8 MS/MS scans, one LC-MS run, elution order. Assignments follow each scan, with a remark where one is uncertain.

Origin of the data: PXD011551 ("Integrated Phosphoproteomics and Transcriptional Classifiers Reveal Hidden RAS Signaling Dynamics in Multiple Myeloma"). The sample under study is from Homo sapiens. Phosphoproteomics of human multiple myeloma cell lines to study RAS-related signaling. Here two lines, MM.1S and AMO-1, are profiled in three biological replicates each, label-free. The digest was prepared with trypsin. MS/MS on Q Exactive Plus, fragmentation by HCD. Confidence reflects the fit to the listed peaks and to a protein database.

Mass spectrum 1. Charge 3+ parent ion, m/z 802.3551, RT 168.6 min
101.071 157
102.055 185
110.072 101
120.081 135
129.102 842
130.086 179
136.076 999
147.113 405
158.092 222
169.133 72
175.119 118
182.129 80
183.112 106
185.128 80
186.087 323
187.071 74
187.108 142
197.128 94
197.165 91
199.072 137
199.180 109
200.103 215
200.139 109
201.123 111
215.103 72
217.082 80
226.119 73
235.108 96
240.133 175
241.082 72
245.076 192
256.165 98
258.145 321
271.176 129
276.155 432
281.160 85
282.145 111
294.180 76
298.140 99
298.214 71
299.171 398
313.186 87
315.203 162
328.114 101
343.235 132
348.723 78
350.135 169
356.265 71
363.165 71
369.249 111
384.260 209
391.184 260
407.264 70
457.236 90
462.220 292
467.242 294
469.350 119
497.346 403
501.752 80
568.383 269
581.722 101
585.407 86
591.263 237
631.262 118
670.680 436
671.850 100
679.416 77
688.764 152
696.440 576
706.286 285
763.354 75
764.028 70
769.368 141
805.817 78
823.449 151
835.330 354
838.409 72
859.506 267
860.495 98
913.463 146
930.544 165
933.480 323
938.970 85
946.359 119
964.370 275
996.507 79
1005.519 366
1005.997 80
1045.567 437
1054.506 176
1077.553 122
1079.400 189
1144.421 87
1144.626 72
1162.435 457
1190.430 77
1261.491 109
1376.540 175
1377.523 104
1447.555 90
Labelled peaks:
ion	m/z
y1	147.113
y2	276.155
y3	391.184
y4	462.220
y5	591.263
y6	706.286
y7	835.330
y8	964.370
y9	1079.400
b2	200.139
b3	271.176
b4	384.260
b5	497.346
b6	568.383
b7	696.440
b7(2+)	348.723
b8	859.506
b9	930.544
b10	1045.567
b11	1144.626
y1-H2O	129.102
y1-NH3	130.086
y2-H2O	258.145
y8-H2O	946.359
y10-H3PO4	1162.435
y10-H3PO4(2+)	581.722
y11-H3PO4	1261.491
y11-H3PO4(2+)	631.262
y12-H3PO4	1376.540
y12-H3PO4(2+)	688.764
y13-H3PO4	1447.555
y14-H3PO4(2+)	805.817
b2-H2O	182.129
b2-NH3	183.112
b7-NH3	679.416
b13-H3PO4(2+)	671.850
a4	356.265
a5	469.350
precursor-H3PO4(3+)	769.368
int AL	185.128
int AD	187.071
int DV-CO	187.108
int AQ	200.103
int DV	215.103
int DE-CO	217.082
int YA	235.108
int DE	245.076
int AAL	256.165
int ALL	298.214
int LAQ	313.186
int YAD	350.135
int AQY	363.165
int AALL	369.249
immonium Q	101.071
immonium E	102.055
immonium Y	136.076
ID: KAALLAQYADVT[Phospho]DEEDEADEK at M+1 (0.99)
Monoisotopic mass: 2403.0367 Da | Matched intensity: 66% | Bonds covered: 19 of 20 | Protein: Coiled-coil domain-containing protein 43 (CCDC43, Q96MW1) | Neutral mass: 2404.043 Da (M+1 peak)

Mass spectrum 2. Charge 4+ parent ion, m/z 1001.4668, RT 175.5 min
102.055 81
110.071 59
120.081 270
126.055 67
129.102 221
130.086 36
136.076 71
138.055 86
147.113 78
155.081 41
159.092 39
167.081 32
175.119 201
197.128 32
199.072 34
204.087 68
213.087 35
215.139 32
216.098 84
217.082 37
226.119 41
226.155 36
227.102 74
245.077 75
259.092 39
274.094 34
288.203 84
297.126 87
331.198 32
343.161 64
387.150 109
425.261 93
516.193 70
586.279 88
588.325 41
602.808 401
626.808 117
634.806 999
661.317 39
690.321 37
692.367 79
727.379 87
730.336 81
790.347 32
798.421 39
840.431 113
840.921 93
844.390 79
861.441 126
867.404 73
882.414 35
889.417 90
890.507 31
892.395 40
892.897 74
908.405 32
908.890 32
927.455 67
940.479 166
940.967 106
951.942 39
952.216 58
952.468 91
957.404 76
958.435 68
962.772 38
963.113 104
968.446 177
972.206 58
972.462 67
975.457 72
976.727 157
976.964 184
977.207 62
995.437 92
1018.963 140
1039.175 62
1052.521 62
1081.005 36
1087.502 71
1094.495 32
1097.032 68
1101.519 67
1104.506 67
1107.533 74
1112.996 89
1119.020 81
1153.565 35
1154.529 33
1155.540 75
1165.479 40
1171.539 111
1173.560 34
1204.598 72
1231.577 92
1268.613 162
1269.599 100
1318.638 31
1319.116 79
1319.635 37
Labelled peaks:
ion	m/z
y1	175.119
y2	288.203
y3	425.261
y6	727.379
y7	798.421
y8	927.455
y10	1171.539
y10(2+)	586.279
y11	1268.613
y11(2+)	634.806
y16(2+)	892.395
y21(2+)	1112.996
b15(2+)	889.417
y10-NH3	1154.529
y11-CH4SO	1204.598
y11-CH4SO(2+)	602.808
y12-H2O(2+)	690.321
y21-CH4SO(2+)	1081.005
y21-NH3(2+)	1104.506
b7-H3PO4	790.347
b15-H3PO4(2+)	840.431
b20-NH3(2+)	1101.519
b25-H3PO4(2+)	1318.638
precursor-H3PO4(4+)	976.727
int PSSD	387.150
int PSSDE	516.193
immonium E	102.055
immonium H	110.071
y16(2+) M+1	892.897
y10-NH3 M+1	1155.540
ID: NS[Phospho]PVTKT[Phospho]PPRDLPTIPGVTSPSSDEPPM[Oxidation]EASQSHLR at M+1 (0.60) or NS[Phospho]PVT[Phospho]KTPPRDLPTIPGVTSPSSDEPPM[Oxidation]EASQSHLR at M+1 (0.15) or NS[Phospho]PVTKTPPRDLPT[Phospho]IPGVTSPSSDEPPM[Oxidation]EASQSHLR at M+1 (0.10)
Protein: Eukaryotic translation initiation factor 4E-binding protein 1 (EIF4EBP1, Q13541) | Neutral mass: 4001.838 Da (M+1 peak)

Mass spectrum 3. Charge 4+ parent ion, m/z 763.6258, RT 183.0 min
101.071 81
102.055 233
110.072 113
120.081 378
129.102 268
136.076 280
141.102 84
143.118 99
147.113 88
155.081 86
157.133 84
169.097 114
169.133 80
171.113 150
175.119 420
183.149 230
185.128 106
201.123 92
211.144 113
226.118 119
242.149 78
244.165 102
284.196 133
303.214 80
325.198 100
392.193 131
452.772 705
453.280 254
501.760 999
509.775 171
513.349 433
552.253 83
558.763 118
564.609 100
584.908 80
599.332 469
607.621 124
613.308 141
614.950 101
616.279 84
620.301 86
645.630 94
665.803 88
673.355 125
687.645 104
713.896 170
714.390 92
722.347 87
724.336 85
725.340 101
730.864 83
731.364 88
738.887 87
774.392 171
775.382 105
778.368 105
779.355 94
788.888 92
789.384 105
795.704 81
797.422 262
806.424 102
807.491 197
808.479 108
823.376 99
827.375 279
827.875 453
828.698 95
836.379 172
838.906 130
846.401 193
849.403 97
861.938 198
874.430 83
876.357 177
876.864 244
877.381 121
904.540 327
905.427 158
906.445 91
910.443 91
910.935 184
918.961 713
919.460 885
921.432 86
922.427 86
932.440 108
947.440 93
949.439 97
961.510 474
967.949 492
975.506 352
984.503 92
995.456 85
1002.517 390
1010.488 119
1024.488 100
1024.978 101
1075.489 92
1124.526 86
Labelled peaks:
ion	m/z
y1	175.119
y2	303.214
y4	513.349
y8	1002.517
y8(2+)	501.760
b13(2+)	788.888
b14(2+)	846.401
b14(3+)	564.609
b15(2+)	910.935
b15(3+)	607.621
b16(2+)	967.949
b16(3+)	645.630
b17(2+)	1024.488
y7-H3PO4	807.491
y8-H3PO4	904.540
y8-H2O	984.503
y8-H3PO4(2+)	452.772
b2-NH3(2+)	120.081
b3-H3PO4	325.198
b14-H3PO4(2+)	797.422
b15-H3PO4(2+)	861.938
b16-H3PO4(2+)	918.961
b17-H3PO4(2+)	975.506
immonium E	102.055
immonium H	110.072
b13(2+) M+1	789.384
b16-H3PO4(2+) M+1	919.460
ID: RVS[Phospho]FGGHLRPELFDENLPPNT[Phospho]PLKR at M+2 (0.90)
Monoisotopic mass: 3048.4736 Da | Matched intensity: 46% | Bonds covered: 8 of 24 | Protein: Proliferation marker protein Ki-67 (MKI67, P46013) | Neutral mass: 3050.474 Da (M+2 peak)

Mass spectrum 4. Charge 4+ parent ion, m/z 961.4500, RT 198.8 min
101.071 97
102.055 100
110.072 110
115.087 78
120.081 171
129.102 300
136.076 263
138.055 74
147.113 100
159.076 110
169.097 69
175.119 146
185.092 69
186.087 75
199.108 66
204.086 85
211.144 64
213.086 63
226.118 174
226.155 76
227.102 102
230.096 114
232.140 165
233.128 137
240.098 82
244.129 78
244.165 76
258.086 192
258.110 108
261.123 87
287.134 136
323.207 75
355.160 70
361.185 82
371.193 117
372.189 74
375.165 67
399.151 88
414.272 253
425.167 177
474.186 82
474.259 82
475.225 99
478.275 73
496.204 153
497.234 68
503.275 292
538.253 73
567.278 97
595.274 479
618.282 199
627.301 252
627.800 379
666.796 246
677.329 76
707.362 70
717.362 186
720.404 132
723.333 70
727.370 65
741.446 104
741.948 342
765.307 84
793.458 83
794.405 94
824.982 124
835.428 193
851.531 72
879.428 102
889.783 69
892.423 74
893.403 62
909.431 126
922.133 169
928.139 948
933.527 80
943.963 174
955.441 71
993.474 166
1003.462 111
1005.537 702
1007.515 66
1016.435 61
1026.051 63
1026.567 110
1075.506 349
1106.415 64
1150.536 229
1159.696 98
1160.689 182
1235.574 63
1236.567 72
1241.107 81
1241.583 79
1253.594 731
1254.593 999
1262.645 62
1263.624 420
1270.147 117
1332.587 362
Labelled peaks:
ion	m/z
y1	147.113
y6	793.458
y8	1005.537
y8(2+)	503.275
b2	159.076
b4	372.189
b9	1003.462
b10	1150.536
b11	1263.624
y1-H2O	129.102
y14-H3PO4(2+)	794.405
y17-H3PO4(2+)	943.963
b4-NH3	355.160
immonium Q	101.071
immonium H	110.072
immonium F	120.081
immonium Y	136.076
ID: GTNVMVTHYFLPPDDAVPSDDDLGT[Phospho]VPDYNQLKK at M+1 (0.50) or GTNVMVTHYFLPPDDAVPS[Phospho]DDDLGTVPDYNQLKK at M+1 (0.40)
Protein: Host cell factor 1 (HCFC1, P51610) | Neutral mass: 3841.771 Da (M+1 peak)

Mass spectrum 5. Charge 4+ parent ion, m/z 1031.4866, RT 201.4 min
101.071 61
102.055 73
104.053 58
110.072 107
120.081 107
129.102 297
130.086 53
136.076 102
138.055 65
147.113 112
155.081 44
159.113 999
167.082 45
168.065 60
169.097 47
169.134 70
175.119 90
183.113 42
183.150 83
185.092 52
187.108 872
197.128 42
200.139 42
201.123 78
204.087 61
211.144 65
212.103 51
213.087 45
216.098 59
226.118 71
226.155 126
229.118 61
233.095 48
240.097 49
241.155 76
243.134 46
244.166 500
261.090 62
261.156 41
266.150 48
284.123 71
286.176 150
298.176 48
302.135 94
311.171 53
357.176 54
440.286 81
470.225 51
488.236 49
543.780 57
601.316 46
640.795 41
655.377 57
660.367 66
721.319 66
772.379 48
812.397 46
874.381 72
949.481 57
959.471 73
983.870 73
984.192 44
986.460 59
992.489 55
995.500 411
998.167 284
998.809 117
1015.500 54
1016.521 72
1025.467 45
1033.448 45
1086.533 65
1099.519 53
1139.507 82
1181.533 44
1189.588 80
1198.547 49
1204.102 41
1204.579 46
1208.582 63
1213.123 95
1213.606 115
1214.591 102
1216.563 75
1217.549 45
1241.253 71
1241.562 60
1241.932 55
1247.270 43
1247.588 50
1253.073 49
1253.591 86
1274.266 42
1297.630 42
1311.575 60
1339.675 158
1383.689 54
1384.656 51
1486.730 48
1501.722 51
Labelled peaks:
ion	m/z
y1	147.113
y2	244.166
y4	440.286
y6	655.377
y12	1339.675
y13	1486.730
y14(2+)	812.397
y18(2+)	995.500
b2	187.108
b3	286.176
b5	488.236
b6	601.316
y1-H2O	129.102
y1-NH3	130.086
y2-H2O	226.155
b2-H2O	169.097
b5-H2O	470.225
b13-H2O	1297.630
b14-H2O	1384.656
a2	159.113
int VP-CO	169.134
int PL-CO	183.150
int PD-CO	185.092
int VP	197.128
int DL-CO	201.123
int PL	211.144
int NP	212.103
int PD	213.087
int TN	216.098
int DL	229.118
int LE	243.134
int PPA	266.150
int VSD-H2O	284.123
int VSD	302.135
int NPV	311.171
immonium E	102.055
immonium H	110.072
immonium F	120.081
ID: SVVSDLEADDVKGSVPLS[Phospho]SS[Phospho]PPATHFPDETEITNPVPK at M+1 (0.30) or SVVSDLEADDVKGS[Phospho]VPLSSS[Phospho]PPATHFPDETEITNPVPK at M+1 (0.20) or SVVSDLEADDVKGSVPLSS[Phospho]S[Phospho]PPATHFPDETEITNPVPK at M+1 (0.15) or SVVSDLEADDVKGS[Phospho]VPLS[Phospho]SSPPATHFPDETEITNPVPK at M+1 (0.10)
Neutral mass: 4121.917 Da (M+1 peak)

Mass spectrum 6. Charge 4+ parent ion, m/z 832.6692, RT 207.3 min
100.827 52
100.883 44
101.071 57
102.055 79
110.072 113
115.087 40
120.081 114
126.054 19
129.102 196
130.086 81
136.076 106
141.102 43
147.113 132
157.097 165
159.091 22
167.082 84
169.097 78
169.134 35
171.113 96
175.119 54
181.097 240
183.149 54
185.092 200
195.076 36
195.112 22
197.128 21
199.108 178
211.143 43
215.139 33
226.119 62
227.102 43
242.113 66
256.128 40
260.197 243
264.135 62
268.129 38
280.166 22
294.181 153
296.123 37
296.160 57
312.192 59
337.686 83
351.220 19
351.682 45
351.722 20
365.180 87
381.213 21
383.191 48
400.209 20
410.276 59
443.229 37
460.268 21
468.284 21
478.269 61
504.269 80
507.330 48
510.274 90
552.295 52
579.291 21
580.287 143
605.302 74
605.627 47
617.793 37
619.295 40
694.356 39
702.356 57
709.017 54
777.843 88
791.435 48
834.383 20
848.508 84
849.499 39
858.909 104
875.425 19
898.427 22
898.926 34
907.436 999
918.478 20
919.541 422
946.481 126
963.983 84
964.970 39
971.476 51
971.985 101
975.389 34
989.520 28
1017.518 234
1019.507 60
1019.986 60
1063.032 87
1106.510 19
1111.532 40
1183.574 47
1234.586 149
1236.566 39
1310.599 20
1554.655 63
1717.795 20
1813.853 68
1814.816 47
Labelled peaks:
ion	m/z
y1	147.113
y2	260.197
y4	504.269
y5	619.295
y10	1234.586
y10(2+)	617.793
y14(2+)	858.909
y15	1813.853
y15(2+)	907.436
y16(2+)	963.983
y18(2+)	1063.032
y18(3+)	709.017
y23(3+)	875.425
b5	605.302
b6	702.356
b6(2+)	351.682
b7(2+)	400.209
b8	946.481
b9	1017.518
y1-H2O	129.102
y1-NH3	130.086
y15-H2O(2+)	898.427
y15-NH3(2+)	898.926
b2-NH3	211.143
b4-H3PO4	410.276
b5-H3PO4	507.330
b7-H3PO4(2+)	351.220
b8-H3PO4	848.508
b9-H3PO4	919.541
b9-H3PO4(2+)	460.268
b11-H2O	1183.574
a9	989.520
int AP-CO	141.102
int PS-CO	157.097
int PS-H2O	167.082
int AP	169.097
int PT-CO	171.113
int PT-H2O	181.097
int PS	185.092
int PP	195.112
int TL-H2O	197.128
int PT	199.108
int TL	215.139
int PE	227.102
int APS	256.128
int PTL-H2O	294.181
int PPT	296.160
int PTL	312.192
int PSPT	383.191
int PPTF	443.229
int PPPFA	510.274
int PPTFH	580.287
immonium E	102.055
immonium H	110.072
immonium F	120.081
b7-H3PO4(2+) M+1	351.722
ID: KVIS[Phospho]PPPFAPSPTLPPTFHPEEFLDEDLK at M+2 (0.99)
Monoisotopic mass: 3324.6359 Da | Matched intensity: 74% | Bonds covered: 14 of 28 | Protein: Roquin-1 (RC3H1, Q5TC82) | Neutral mass: 3326.648 Da (M+2 peak)

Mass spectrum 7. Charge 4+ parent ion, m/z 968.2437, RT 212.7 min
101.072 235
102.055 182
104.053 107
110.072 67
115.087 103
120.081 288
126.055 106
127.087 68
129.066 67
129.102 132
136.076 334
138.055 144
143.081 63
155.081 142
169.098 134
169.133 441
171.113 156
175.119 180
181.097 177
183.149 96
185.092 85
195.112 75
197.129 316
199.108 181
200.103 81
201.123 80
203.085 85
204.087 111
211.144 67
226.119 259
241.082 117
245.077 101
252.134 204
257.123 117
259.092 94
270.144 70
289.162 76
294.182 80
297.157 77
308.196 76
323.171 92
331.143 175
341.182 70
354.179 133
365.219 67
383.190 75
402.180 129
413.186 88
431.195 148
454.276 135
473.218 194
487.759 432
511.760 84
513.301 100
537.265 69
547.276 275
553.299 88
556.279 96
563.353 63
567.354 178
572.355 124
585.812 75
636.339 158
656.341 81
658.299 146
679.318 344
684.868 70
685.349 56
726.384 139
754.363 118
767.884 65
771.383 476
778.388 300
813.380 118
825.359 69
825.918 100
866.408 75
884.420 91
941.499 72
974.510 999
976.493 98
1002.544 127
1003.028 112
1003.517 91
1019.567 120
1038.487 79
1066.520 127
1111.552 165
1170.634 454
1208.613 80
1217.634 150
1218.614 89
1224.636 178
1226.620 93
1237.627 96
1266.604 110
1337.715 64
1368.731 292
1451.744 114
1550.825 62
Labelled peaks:
ion	m/z
y1	175.119
y6	679.318
y7	778.388
y9	974.510
y9(2+)	487.759
y11	1170.634
y11(2+)	585.812
y12(2+)	636.339
y13	1368.731
y13(2+)	684.868
y24(2+)	1266.604
b2	203.085
b3	331.143
b4	402.180
b5	473.218
b7	658.299
b8	771.383
b12	1111.552
b13	1224.636
b14	1337.715
y14-H3PO4(2+)	726.384
y15-H3PO4	1550.825
y20-H3PO4(2+)	1002.544
y24-H3PO4(2+)	1217.634
b8-NH3	754.363
int AAG	200.103
int PAT-H2O	252.134
int AGQ	257.123
int PAT	270.144
int PVP	294.182
int PATA	341.182
int PDGL	383.190
int PTMT	431.195
int PDGLAV	553.299
int PATALL	567.354
immonium Q	101.072
immonium M	104.053
ID: AMQAAGQIPATALLPTMTPDGLAVT[Phospho]PTPVPVVGSQMTR at M+1 (0.95)
Monoisotopic mass: 3867.9338 Da | Matched intensity: 48% | Bonds covered: 16 of 37 | Protein: Splicing factor U2AF 65 kDa subunit (U2AF2, P26368) | Neutral mass: 3868.946 Da (M+1 peak)

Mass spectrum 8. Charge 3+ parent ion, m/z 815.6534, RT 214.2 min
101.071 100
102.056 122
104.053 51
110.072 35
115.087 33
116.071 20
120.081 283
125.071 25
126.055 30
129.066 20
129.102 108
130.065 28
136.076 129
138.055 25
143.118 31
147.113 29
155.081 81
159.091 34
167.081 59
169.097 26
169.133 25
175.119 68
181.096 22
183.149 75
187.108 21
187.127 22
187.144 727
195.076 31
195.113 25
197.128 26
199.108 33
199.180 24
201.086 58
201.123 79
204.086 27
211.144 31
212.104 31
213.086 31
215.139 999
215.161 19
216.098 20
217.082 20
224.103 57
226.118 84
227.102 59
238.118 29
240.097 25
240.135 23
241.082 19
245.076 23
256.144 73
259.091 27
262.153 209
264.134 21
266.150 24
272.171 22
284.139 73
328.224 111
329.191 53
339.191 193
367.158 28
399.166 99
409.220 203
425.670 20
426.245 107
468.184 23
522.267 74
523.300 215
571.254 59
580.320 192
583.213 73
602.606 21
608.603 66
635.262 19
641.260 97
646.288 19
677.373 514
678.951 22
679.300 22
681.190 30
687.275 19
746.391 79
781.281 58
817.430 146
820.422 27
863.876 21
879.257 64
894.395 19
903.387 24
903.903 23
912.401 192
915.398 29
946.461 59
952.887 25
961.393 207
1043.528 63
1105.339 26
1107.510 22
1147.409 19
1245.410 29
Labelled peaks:
ion	m/z
y1	175.119
y2	272.171
y3	329.191
y4	426.245
y5	523.300
y5(2+)	262.153
y6	580.320
y7	677.373
y7(2+)	339.191
y9	915.398
y11(2+)	571.254
b2	215.139
b3	328.224
y4-NH3	409.220
y8-H3PO4	746.391
y9-H3PO4	817.430
y11-H3PO4	1043.528
y11-H3PO4(2+)	522.267
b2-H2O	197.128
a2	187.144
int PG	155.081
int LP-CO	183.149
int PP	195.113
int PE-CO	199.108
int EA	201.086
int LP	211.144
int DE-CO	217.082
int PE	227.102
int DE	245.076
int PW-CO	256.144
int PW	284.139
int PWD	399.166
int PWDS[Phospho]D	681.190
immonium E	102.056
immonium W	159.091
ID: TLLPWDS[Phospho]DES[Phospho]PEAS[Phospho]PGPPGPR (0.90)
Monoisotopic mass: 2443.9376 Da | Matched intensity: 63% | Bonds covered: 11 of 20 | Protein: Histone-lysine N-methyltransferase 2B (KMT2B, Q9UMN6) | Neutral mass: 2443.938 Da